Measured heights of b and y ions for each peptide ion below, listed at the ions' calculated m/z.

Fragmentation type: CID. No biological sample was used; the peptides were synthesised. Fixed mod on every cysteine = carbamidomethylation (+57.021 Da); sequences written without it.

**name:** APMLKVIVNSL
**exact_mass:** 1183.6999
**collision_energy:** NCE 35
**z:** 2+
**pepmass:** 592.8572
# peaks
169.10(1) <b2>
219.13(20) <y2>
271.16(1) <b5++>
300.14(6) <b3>
333.18(30) <y3>
377.24(1) <b7++>
413.22(19) <b4>
426.77(2) <b8++>
432.25(36) <y4>
443.29(1) <y8++>
483.79(12) <b9++>
508.81(11) <y9++>
527.31(50) <b10++>
541.32(16) <b5>
545.33(18) <y5>
557.34(55) <y10++>
640.39(28) <b6>
644.40(10) <y6>
753.47(99) <b7>
772.49(26) <y7>
852.54(100) <b8>
885.58(24) <y8>
966.58(36) <b9>
1016.62(24) <y9>
1053.61(7) <b10>
1113.67(1) <y10>
//

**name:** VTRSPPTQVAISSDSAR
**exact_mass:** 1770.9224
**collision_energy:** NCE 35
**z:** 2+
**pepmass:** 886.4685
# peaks
333.19(53) <y3>
357.22(18) <b3>
403.70(1) <y8++>
434.24(1) <b8++>
444.26(18) <b4>
448.22(4) <y4>
453.24(1) <y9++>
483.77(2) <b9++>
517.27(1) <y10++>
519.29(3) <b10++>
535.25(4) <y5>
541.31(1) <b5>
616.32(1) <y12++>
619.35(1) <b12++>
622.28(18) <y6>
638.36(1) <b6>
664.84(37) <y13++>
708.36(3) <y14++>
720.38(1) <b14++>
735.36(10) <y7>
739.41(4) <b7>
763.89(1) <b15++>
786.41(10) <y15++>
806.40(24) <y8>
836.93(2) <y16++>
867.47(9) <b8>
905.47(11) <y9>
966.54(14) <b9>
1033.53(7) <y10>
1037.57(15) <b10>
1134.57(5) <y11>
1150.66(22) <b11>
1231.63(17) <y12>
1237.69(9) <b12>
1324.72(3) <b13>
1328.68(75) <y13>
1415.71(34) <y14>
1439.75(100) <b14>
1526.78(4) <b15>
1571.81(1) <y15>
1597.82(13) <b16>
//

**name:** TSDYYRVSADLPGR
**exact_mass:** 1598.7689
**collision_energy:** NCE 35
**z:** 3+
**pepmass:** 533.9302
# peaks
165.10(1) <y3++>
175.12(1) <y1>
189.09(6) <b2>
221.64(1) <y4++>
232.14(1) <y2>
279.16(1) <y5++>
304.11(4) <b3>
314.67(1) <y6++>
329.19(11) <y3>
358.19(1) <y7++>
393.67(1) <b6++>
407.72(1) <y8++>
442.28(7) <y4>
443.21(4) <b7++>
467.18(4) <b4>
485.78(6) <y9++>
486.72(6) <b8++>
522.24(15) <b9++>
557.30(9) <y5>
567.31(21) <y10++>
579.76(6) <b10++>
628.34(6) <y6>
630.24(2) <b5>
636.30(7) <b11++>
648.84(27) <y11++>
706.35(100) <y12++>
713.34(1) <b13++>
715.37(4) <y7>
749.87(15) <y13++>
786.34(1) <b6>
814.44(1) <y8>
885.41(1) <b7>
970.54(2) <y9>
972.44(1) <b8>
1043.48(1) <b9>
1133.61(1) <y10>
1158.51(1) <b10>
//

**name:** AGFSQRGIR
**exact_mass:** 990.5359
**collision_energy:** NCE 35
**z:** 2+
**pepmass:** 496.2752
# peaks
175.12(63) <y1>
251.17(3) <y4++>
276.13(10) <b3>
288.20(7) <y2>
315.20(9) <y5++>
324.17(1) <b6++>
345.22(65) <y3>
352.68(1) <b7++>
358.71(11) <y6++>
363.17(8) <b4>
409.22(2) <b8++>
432.25(26) <y7++>
460.76(22) <y8++>
491.22(1) <b5>
501.33(2) <y4>
629.38(5) <y5>
647.33(27) <b6>
704.35(15) <b7>
716.42(6) <y6>
817.43(100) <b8>
863.48(2) <y7>
920.51(1) <y8>
//

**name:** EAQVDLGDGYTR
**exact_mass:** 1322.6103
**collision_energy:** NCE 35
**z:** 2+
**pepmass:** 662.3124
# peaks
201.09(1) <b2>
276.17(11) <y2>
329.15(11) <b3>
334.65(1) <y6++>
391.20(1) <y7++>
428.21(10) <b4>
439.23(9) <y3>
448.71(1) <y8++>
496.25(41) <y4>
498.24(1) <y9++>
543.24(7) <b5>
562.27(22) <y10++>
611.28(23) <y5>
656.33(1) <b6>
668.30(78) <y6>
713.35(7) <b7>
781.38(40) <y7>
828.37(6) <b8>
885.39(2) <b9>
896.41(100) <y8>
995.48(37) <y9>
1048.46(6) <b10>
1123.54(3) <y10>
1149.51(3) <b11>
1194.57(1) <y11>
//

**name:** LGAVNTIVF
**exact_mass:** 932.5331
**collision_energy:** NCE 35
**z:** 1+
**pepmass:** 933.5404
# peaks
265.15(1) <y2>
341.22(5) <b4>
378.24(1) <y3>
455.26(8) <b5>
479.29(3) <y4>
556.31(19) <b6>
593.33(4) <y5>
669.39(100) <b7>
692.40(2) <y6>
763.43(1) <y7>
768.46(85) <b8>
820.46(2) <y8>
//

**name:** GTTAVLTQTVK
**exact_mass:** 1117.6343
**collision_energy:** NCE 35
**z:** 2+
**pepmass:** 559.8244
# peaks
246.18(6) <y2>
260.12(4) <b3>
331.16(12) <b4>
345.21(1) <y6++>
347.23(33) <y3>
430.23(60) <b5>
430.27(60) <y8++>
475.29(41) <y4>
480.79(25) <y9++>
531.31(66) <y10++>
543.31(59) <b6>
576.34(78) <y5>
644.36(31) <b7>
689.42(100) <y6>
772.42(15) <b8>
788.49(43) <y7>
859.52(16) <y8>
873.47(9) <b9>
960.57(4) <y9>
972.54(18) <b10>
//

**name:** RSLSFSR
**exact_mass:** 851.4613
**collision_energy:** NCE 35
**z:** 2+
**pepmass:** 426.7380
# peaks
175.12(50) <y1>
222.63(1) <b4++>
244.14(6) <b2>
248.63(1) <y4++>
262.15(6) <y2>
296.17(1) <b5++>
305.17(1) <y5++>
339.68(5) <b6++>
348.69(1) <y6++>
357.22(13) <b3>
409.22(55) <y3>
444.26(23) <b4>
496.25(21) <y4>
591.32(73) <b5>
609.34(41) <y5>
678.36(88) <b6>
696.37(100) <y6>
//

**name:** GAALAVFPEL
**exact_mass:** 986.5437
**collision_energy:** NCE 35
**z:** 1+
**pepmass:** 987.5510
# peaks
313.19(1) <b4>
358.20(9) <y3>
384.22(3) <b5>
483.29(13) <b6>
505.27(36) <y4>
604.33(7) <y5>
630.36(100) <b7>
675.37(3) <y6>
727.41(5) <b8>
788.46(4) <y7>
856.46(17) <b9>
859.49(2) <y8>
930.53(1) <y9>
//

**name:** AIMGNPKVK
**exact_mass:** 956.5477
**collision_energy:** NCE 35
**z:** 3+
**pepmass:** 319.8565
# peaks
147.11(1) <y1>
185.13(11) <b2>
236.17(1) <y4++>
246.18(1) <y2>
293.19(1) <y5++>
321.70(1) <y6++>
373.19(1) <b4>
374.28(1) <y3>
387.22(100) <y7++>
406.23(1) <b8++>
443.76(3) <y8++>
471.33(1) <y4>
585.37(1) <y5>
642.39(1) <y6>
773.43(1) <y7>
//

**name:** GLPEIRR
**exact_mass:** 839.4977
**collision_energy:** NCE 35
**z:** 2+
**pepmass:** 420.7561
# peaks
171.11(2) <b2>
175.12(13) <y1>
268.17(1) <b3>
287.18(1) <y4++>
331.22(1) <y2>
335.70(100) <y5++>
392.25(3) <y6++>
397.21(2) <b4>
444.30(6) <y3>
510.29(1) <b5>
573.35(2) <y4>
666.39(15) <b6>
670.40(9) <y5>
783.48(1) <y6>
//

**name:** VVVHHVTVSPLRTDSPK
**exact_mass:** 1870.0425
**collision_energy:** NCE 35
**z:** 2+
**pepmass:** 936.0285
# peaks
331.20(14) <y3>
435.27(19) <b4>
436.26(3) <b8++>
446.22(1) <y4>
457.26(5) <y8++>
528.30(6) <b10++>
547.27(7) <y5>
550.31(2) <y10++>
572.33(42) <b5>
650.37(2) <y12++>
662.90(2) <b12++>
671.40(56) <b6>
703.37(11) <y6>
713.42(2) <b13++>
718.90(23) <y13++>
770.93(34) <b14++>
772.45(15) <b7>
787.43(49) <y14++>
814.45(25) <b15++>
816.46(3) <y7>
836.96(25) <y15++>
862.98(7) <b16++>
871.51(86) <b8>
886.49(6) <y16++>
913.51(49) <y8>
958.55(10) <b9>
1000.54(67) <y9>
1099.61(23) <y10>
1168.68(5) <b11>
1200.66(100) <y11>
1299.73(63) <y12>
1324.78(6) <b12>
1425.83(1) <b13>
1436.79(49) <y13>
1540.86(61) <b14>
1573.84(5) <y14>
1627.89(5) <b15>
1672.91(2) <y15>
1724.94(1) <b16>
//